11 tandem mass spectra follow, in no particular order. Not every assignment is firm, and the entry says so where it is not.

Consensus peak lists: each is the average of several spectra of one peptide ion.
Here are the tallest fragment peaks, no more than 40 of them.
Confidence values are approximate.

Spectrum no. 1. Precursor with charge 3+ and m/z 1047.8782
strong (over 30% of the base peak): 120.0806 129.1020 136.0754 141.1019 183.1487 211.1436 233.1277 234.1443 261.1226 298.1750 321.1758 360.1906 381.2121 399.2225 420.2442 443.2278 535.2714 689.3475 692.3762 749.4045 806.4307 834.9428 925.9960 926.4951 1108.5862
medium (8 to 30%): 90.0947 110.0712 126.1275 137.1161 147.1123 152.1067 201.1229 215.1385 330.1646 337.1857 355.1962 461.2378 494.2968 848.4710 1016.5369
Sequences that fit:
1. IGSTIK[Acetyl]TDREIELDGVTYPYVTIDVSSK [toss-up]
2. [Acetyl]-IGSTIKTDREIELDGVTYPYVTIDVSSK [toss-up]
Localization is not certain.
Ions assigned for the first candidate:
m/z 147.1123: y1
m/z 234.1443: y2
m/z 321.1758: y3
m/z 420.2442: y4
m/z 535.2714: y5
m/z 749.4045: y7
m/z 848.4710: y8
m/z 1108.5862: y10
m/z 129.1020: y1-H2O
m/z 330.1646: internal TID
m/z 360.1906: internal PYV
m/z 461.2378: internal VTYP
m/z 689.3475: internal PYVTID
m/z 136.0754: imm. Y

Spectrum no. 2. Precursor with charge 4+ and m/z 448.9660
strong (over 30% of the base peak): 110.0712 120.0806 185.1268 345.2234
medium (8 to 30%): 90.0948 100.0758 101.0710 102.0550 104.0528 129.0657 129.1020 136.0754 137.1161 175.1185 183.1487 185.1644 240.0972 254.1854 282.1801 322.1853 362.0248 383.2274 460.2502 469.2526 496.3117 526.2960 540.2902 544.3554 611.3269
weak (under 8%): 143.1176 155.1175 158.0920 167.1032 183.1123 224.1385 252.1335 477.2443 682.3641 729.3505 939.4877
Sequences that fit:
1. EQGVNSHVEMAAAFHR[Label:13C(6)15N(4)] [very likely]
Mods: a heavy SILAC label on R16
Ions assigned:
m/z 185.1268: y1
m/z 322.1853: y2
m/z 469.2526: y3
m/z 540.2902: y4
m/z 611.3269: y5
m/z 682.3641: y6
m/z 240.0972: b2-H2O
m/z 102.0550: a1
m/z 101.0710: imm. Q
m/z 104.0528: imm. M
m/z 110.0712: imm. H
m/z 120.0806: imm. F

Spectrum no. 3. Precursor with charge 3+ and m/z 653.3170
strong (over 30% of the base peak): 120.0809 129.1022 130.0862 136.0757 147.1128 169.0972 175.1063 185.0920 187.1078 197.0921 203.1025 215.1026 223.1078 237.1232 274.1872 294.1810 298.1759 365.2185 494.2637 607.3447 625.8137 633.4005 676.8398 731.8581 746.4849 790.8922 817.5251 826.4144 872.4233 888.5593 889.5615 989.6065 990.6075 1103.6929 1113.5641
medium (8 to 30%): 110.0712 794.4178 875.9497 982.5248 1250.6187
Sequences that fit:
1. [Acetyl]-ATYTQTHMDFIIEAFK [near certain]
Mods: acetylation on the N-terminus
Ions assigned:
m/z 147.1128: y1
m/z 294.1810: y2
m/z 365.2185: y3
m/z 494.2637: y4
m/z 607.3447: y5
m/z 982.5248: y8
m/z 1113.5641: y9
m/z 1250.6187: y10
m/z 625.8137: y10²⁺
m/z 790.8922: y13²⁺
m/z 872.4233: y14²⁺
m/z 215.1026: b2
m/z 129.1022: y1-H2O
m/z 130.0862: y1-NH3
m/z 731.8581: y12-NH3²⁺
m/z 197.0921: b2-H2O
m/z 187.1078: a2
m/z 110.0712: imm. H
m/z 120.0809: imm. F
m/z 136.0757: imm. Y

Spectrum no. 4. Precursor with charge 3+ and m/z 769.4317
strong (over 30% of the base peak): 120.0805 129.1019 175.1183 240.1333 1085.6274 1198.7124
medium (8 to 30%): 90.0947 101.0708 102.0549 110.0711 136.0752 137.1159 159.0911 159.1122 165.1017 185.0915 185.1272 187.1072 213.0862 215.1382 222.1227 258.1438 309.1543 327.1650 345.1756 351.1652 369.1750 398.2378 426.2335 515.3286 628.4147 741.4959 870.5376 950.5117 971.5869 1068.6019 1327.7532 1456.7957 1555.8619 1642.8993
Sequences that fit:
1. ELREK[Label:13C(6)15N(2)]SVEELNTELLNLLR [near certain]
Mods: a heavy SILAC label on K5
Ions assigned:
m/z 175.1183: y1
m/z 515.3286: y4
m/z 628.4147: y5
m/z 741.4959: y6
m/z 870.5376: y7
m/z 971.5869: y8
m/z 1085.6274: y9
m/z 1198.7124: y10
m/z 1327.7532: y11
m/z 1456.7957: y12
m/z 1555.8619: y13
m/z 1642.8993: y14
m/z 1068.6019: y9-NH3
m/z 102.0549: a1
m/z 215.1382: a2

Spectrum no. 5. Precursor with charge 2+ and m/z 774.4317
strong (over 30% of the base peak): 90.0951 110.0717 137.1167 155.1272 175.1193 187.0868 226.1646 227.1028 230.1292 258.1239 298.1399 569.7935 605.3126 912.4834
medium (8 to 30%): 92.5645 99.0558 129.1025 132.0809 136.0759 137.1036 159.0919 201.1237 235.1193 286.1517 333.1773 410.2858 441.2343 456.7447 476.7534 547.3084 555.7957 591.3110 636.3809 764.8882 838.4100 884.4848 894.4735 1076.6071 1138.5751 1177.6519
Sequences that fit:
1. AWLTHR[Label:13C(6)15N(4)]HPEALAK[Label:13C(6)15N(2)] [near certain]
Mods: a heavy SILAC label on R6 and a heavy SILAC label on K13
Ions assigned:
m/z 155.1272: y1
m/z 226.1646: y2
m/z 410.2858: y4
m/z 636.3809: y6
m/z 1076.6071: y9
m/z 1177.6519: y10
m/z 258.1239: b2
m/z 912.4834: b7
m/z 456.7447: b7²⁺
m/z 1138.5751: b9
m/z 569.7935: b9²⁺
m/z 605.3126: b10²⁺
m/z 137.1167: y1-H2O
m/z 894.4735: b7-H2O
m/z 230.1292: a2
m/z 884.4848: a7
m/z 227.1028: internal PE
m/z 235.1193: internal HP
m/z 298.1399: internal PEA
m/z 441.2343: internal HR[Label:13C(6)15N(4)]H
m/z 110.0717: imm. H
m/z 159.0919: imm. W

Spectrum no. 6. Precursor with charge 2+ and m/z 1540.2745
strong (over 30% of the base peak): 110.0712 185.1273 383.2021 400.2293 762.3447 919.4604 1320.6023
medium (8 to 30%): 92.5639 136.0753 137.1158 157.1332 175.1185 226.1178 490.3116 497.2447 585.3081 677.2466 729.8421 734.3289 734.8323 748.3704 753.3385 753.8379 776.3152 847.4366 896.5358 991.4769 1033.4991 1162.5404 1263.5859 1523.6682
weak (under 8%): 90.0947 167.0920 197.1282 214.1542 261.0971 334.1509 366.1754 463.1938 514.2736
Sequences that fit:
1. VAKFFSDIGGRALLM[Oxidation]HGTEGEVYANPQR [very likely]
Mods: oxidation on M15
Ions assigned:
m/z 175.1185: y1
m/z 400.2293: y3
m/z 514.2736: y4
m/z 585.3081: y5
m/z 748.3704: y6
m/z 847.4366: y7
m/z 1033.4991: y9
m/z 1162.5404: y10
m/z 1263.5859: y11
m/z 1320.6023: y12
m/z 383.2021: y3-NH3
m/z 497.2447: y4-NH3
m/z 157.1332: internal AL-CO
m/z 185.1273: internal AL
m/z 226.1178: internal PQ
m/z 110.0712: imm. H
m/z 136.0753: imm. Y

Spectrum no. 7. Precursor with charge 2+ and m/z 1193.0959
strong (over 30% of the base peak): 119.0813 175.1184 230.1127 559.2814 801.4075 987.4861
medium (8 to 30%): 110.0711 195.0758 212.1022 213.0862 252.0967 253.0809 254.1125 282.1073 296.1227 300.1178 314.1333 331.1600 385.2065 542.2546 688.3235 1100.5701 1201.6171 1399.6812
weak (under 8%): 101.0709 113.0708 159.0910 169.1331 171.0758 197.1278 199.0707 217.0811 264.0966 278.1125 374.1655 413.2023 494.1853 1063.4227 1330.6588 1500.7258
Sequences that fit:
1. NLEVK[Label:13C(6)15N(2)]TQM[Oxidation]SETIWLEPASER [very likely]
Mods: a heavy SILAC label on K5 and oxidation on M8
Ions assigned:
m/z 175.1184: y1
m/z 559.2814: y5
m/z 688.3235: y6
m/z 801.4075: y7
m/z 987.4861: y8
m/z 1100.5701: y9
m/z 1201.6171: y10
m/z 1330.6588: y11
m/z 374.1655: y3-NH3
m/z 542.2546: y5-NH3
m/z 1399.6812: y12-H2O
m/z 1500.7258: y13-CH4SO
m/z 199.0707: internal SE-H2O
m/z 212.1022: internal TQ-H2O
m/z 217.0811: internal SE
m/z 230.1127: internal TQ
m/z 101.0709: imm. Q
m/z 159.0910: imm. W

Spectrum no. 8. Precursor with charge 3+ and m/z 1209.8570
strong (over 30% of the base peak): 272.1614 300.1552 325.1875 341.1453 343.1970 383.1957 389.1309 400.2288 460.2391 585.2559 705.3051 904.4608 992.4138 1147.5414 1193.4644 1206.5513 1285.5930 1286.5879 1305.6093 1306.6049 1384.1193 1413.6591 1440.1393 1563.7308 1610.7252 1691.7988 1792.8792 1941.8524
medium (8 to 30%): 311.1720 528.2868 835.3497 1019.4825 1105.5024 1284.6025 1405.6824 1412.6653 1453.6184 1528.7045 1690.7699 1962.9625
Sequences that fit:
1. [Succinyl]-DAATM[Oxidation]QQPVSDADIQSYYDQHQDQFTQPQR [very likely]
Mods: succinylation on the N-terminus and oxidation on M5
Ions assigned:
m/z 400.2288: y3
m/z 528.2868: y4
m/z 904.4608: y7
m/z 1019.4825: y8
m/z 1147.5414: y9
m/z 1284.6025: y10
m/z 1412.6653: y11
m/z 1690.7699: y13
m/z 383.1957: y3-NH3
m/z 300.1552: internal ADI
m/z 325.1875: internal QPV
m/z 389.1309: internal SDAD
m/z 585.2559: internal PVSDAD
m/z 1285.5930: y10 13C
m/z 1286.5879: y10 13C2
m/z 1413.6591: y11 13C
m/z 1691.7988: y13 13C

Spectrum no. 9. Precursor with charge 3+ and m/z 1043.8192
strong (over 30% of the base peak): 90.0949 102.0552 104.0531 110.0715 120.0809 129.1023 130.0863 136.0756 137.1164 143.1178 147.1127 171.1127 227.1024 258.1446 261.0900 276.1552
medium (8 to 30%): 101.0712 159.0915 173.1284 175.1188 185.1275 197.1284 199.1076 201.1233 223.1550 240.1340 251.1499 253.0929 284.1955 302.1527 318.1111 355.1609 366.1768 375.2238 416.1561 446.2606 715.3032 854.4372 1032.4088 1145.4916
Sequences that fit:
1. GIMEGEYDHLPEQA[Trimethyl]FYM[Oxidation]VGSIEEAVEK [very likely]
Mods: trimethylation on A14 and oxidation on M17
Ions assigned:
m/z 147.1127: y1
m/z 276.1552: y2
m/z 375.2238: y3
m/z 446.2606: y4
m/z 171.1127: b2
m/z 302.1527: b3
m/z 1032.4088: b9
m/z 1145.4916: b10
m/z 129.1023: y1-H2O
m/z 130.0863: y1-NH3
m/z 258.1446: y2-H2O
m/z 143.1178: a2
m/z 173.1284: internal SI-CO
m/z 199.1076: internal PE-CO
m/z 201.1233: internal SI
m/z 223.1550: internal HL-CO
m/z 227.1024: internal PE
m/z 251.1499: internal HL
m/z 253.0929: internal DH
m/z 261.0900: internal ME
m/z 318.1111: internal MEG
m/z 355.1609: internal PEQ
m/z 366.1768: internal DHL
m/z 416.1561: internal YDH
m/z 101.0712: imm. Q
m/z 102.0552: imm. E
m/z 104.0531: imm. M
m/z 110.0715: imm. H
m/z 120.0809: imm. F
m/z 136.0756: imm. Y

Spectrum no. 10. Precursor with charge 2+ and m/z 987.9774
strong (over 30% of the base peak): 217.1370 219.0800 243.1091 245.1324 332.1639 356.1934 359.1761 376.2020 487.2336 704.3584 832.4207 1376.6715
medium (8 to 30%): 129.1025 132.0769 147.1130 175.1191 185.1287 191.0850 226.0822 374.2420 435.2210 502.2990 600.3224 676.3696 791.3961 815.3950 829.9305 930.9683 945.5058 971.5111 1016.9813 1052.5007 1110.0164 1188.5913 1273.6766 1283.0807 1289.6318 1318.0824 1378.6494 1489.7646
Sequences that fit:
1. DSDNRNGQALLDLQSNSK [very likely]
Mods: none
Ions assigned:
m/z 147.1130: y1
m/z 435.2210: y4
m/z 676.3696: y6
m/z 791.3961: y7
m/z 1273.6766: y12
m/z 129.1025: y1-H2O
m/z 600.3224: y11-NH3²⁺

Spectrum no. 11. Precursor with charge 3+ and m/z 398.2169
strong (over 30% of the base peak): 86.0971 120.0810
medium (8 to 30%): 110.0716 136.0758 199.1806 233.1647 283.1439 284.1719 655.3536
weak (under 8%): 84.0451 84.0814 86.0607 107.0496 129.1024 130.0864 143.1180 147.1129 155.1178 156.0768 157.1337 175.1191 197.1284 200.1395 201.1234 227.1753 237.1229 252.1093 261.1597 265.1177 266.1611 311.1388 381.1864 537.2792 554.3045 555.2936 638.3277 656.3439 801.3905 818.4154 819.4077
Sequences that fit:
1. ILF[Deamidated]YTGVNHK [near certain]
Mods: deamidation on F3
Ions assigned:
m/z 147.1129: y1
m/z 284.1719: y2
m/z 554.3045: y5
m/z 655.3536: y6
m/z 818.4154: y7
m/z 227.1753: b2
m/z 129.1024: y1-H2O
m/z 130.0864: y1-NH3
m/z 266.1611: y2-H2O
m/z 381.1864: y3-NH3
m/z 537.2792: y5-NH3
m/z 638.3277: y6-NH3
m/z 801.3905: y7-NH3
m/z 199.1806: a2
m/z 237.1229: internal YT-CO
m/z 252.1093: internal NH
m/z 265.1177: internal YT
m/z 84.0814: imm. K-NH3
m/z 86.0971: imm. L/I
m/z 110.0716: imm. H
m/z 120.0810: imm. F
m/z 136.0758: imm. Y
m/z 819.4077: y7 13C

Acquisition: The material is from Escherichia coli. The experiment used HCD for fragmentation.